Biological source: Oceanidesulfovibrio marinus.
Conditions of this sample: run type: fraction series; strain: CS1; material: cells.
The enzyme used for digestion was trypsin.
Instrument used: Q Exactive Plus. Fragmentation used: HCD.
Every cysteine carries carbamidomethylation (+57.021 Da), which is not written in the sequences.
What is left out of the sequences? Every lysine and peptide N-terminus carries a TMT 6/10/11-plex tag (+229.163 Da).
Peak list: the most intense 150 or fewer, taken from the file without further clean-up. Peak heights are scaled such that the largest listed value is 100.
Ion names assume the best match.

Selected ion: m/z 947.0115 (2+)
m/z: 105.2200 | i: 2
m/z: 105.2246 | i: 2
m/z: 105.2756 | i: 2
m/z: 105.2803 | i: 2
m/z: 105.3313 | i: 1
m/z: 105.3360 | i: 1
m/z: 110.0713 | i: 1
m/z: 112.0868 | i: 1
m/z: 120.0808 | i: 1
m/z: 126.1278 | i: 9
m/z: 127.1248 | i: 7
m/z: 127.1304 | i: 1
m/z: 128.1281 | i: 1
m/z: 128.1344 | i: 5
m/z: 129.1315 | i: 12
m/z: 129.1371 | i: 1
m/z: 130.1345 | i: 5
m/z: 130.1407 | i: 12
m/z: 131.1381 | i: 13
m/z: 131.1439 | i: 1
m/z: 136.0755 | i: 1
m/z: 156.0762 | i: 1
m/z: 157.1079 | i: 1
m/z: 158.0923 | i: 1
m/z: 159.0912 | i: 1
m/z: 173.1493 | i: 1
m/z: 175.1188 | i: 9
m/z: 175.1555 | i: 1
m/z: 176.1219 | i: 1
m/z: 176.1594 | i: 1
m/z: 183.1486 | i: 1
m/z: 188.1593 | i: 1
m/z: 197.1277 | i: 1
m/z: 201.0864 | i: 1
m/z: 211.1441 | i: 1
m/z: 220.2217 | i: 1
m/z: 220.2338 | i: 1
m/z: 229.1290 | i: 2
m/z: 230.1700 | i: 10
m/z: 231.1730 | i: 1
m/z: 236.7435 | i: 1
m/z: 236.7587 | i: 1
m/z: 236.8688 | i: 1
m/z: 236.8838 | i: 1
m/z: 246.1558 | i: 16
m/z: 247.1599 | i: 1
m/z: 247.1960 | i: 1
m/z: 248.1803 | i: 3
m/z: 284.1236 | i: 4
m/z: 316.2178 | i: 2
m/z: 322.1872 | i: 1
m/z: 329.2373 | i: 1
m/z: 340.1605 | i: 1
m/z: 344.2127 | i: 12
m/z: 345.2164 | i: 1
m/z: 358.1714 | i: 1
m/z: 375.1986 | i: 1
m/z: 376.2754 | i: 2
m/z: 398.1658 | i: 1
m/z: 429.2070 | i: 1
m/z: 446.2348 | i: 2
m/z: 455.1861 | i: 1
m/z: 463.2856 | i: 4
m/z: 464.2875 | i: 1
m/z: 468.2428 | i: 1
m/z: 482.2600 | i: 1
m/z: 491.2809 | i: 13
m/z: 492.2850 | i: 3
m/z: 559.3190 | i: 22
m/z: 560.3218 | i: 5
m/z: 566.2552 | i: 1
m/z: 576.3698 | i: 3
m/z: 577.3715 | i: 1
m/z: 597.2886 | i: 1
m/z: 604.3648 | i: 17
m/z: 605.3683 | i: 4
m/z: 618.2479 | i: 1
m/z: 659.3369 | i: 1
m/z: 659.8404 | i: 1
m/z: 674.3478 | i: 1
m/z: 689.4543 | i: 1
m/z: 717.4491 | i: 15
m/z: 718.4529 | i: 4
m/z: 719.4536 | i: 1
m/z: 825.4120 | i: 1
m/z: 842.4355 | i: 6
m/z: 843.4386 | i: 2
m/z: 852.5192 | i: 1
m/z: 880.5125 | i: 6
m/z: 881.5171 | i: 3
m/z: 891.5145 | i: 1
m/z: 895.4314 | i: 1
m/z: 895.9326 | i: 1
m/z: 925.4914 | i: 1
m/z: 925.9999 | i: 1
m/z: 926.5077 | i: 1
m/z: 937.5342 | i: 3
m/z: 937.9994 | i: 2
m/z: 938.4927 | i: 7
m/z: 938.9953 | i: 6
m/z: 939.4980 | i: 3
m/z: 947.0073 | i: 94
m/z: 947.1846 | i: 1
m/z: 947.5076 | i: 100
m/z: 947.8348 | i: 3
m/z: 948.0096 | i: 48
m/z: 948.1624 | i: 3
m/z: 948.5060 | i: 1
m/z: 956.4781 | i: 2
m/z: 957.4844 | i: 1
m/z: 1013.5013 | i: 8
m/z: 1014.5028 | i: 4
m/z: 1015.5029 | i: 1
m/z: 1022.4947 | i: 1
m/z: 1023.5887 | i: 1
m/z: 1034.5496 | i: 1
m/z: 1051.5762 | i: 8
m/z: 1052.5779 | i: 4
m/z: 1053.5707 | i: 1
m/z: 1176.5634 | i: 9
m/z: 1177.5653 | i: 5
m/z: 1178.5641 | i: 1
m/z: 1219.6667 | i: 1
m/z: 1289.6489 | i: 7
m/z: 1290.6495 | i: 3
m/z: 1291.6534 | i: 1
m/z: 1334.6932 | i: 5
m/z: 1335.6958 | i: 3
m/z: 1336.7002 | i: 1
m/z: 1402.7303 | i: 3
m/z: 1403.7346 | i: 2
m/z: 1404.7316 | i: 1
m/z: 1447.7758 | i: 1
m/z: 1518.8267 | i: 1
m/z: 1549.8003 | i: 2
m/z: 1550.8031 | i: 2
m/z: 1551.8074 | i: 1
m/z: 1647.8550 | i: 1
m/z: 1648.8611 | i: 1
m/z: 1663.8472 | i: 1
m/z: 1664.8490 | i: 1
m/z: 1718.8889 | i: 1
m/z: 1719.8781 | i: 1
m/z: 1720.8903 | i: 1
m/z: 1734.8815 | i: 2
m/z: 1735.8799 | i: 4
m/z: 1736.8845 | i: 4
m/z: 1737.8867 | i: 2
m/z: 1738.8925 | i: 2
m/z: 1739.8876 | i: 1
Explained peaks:
- precursor^2 isotope, 947.5076
- precursor^2, 947.0073
- precursor^2 2nd isotope, 948.0096
- y5, 559.3190
- b3, 604.3648
- y2, 246.1558
- b4, 717.4491
- b2, 491.2809
- reporter, 131.1381
- reporter, 130.1407
- b1, 344.2127
- reporter, 129.1315
- tag ion, 230.1700
- y11, 1176.5634
- y1, 175.1188
- reporter, 126.1278
- y10, 1013.5013
- b7, 1051.5762
- reporter, 127.1248
- precursor-NH3^2, 938.4927
- y12, 1289.6489
- y8, 842.4355
- b5, 880.5125
- precursor-NH3^2 isotope, 938.9953
- reporter, 130.1345
- y11 isotope, 1177.5653
- b10, 1334.6932
- reporter, 128.1344
- y5 isotope, 560.3218
- b4 isotope, 718.4529
- b3 isotope, 605.3683
- a2, 463.2856
- b7 isotope, 1052.5779
- y10 isotope, 1014.5028
- int. PAD, 284.1236
- b10 isotope, 1335.6958
- y12 isotope, 1290.6495
- y13, 1402.7303
- b5 isotope, 881.5171
- a3, 576.3698
- b6, 937.5342
- precursor-NH3^2 2nd isotope, 939.4980
- b2 isotope, 492.2850
- y14, 1549.8003
- y13 isotope, 1403.7346
- a1, 316.2178
- y14 isotope, 1550.8031
- y8 isotope, 843.4386
- y9, 956.4781
- y4, 446.2348
- precursor-H2O^2, 937.9994
- y2-NH3, 229.1290
- y1-NH3, 158.0923
- y3, 375.1986
- imm(Y), 136.0755
- b1 isotope, 345.2164
- b13, 1647.8550
- a4, 689.4543
- y11 2nd isotope, 1178.5641
- b13 isotope, 1648.8611
- y2 isotope, 247.1599
- y6, 674.3478
- y12 2nd isotope, 1291.6534
- y9 isotope, 957.4844
- b10 2nd isotope, 1336.7002
- imm(F), 120.0808
- reporter, 127.1304
- a5, 852.5192
- b12, 1518.8267
- y13 2nd isotope, 1404.7316
- int. GNPA, 340.1605
- b14 isotope, 1719.8781
- y10 2nd isotope, 1015.5029
- b11, 1447.7758
- b4 2nd isotope, 719.4536
- a2 isotope, 464.2875
- imm(R-NH3), 112.0868
- int. AE, 201.0864
- y4-NH3, 429.2070
- precursor^2 3rd isotope, 948.5060
- int. PADLAE, 597.2886
- b14, 1718.8889
- b9, 1219.6667
- reporter, 129.1371
- y1-H2O, 157.1079
- y14 2nd isotope, 1551.8074
- y3-NH3, 358.1714
- a3 isotope, 577.3715
- y1 isotope, 176.1219
- tag ion isotope, 231.1730
- b7-NH3, 1034.5496
- y8-NH3, 825.4120
- reporter, 131.1439
- b14 2nd isotope, 1720.8903
- int. PADLA, 468.2428
- int. NPAD, 398.1658
- reporter, 128.1281
Possible sequences:
  NFLLYGNPADLAEAR | 99%
Molecular formula: C83[13C]4H134N21[15N]O25
Calculated mass: 1891.9995 Da
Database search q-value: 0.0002
Observed mass: 1892.008 Da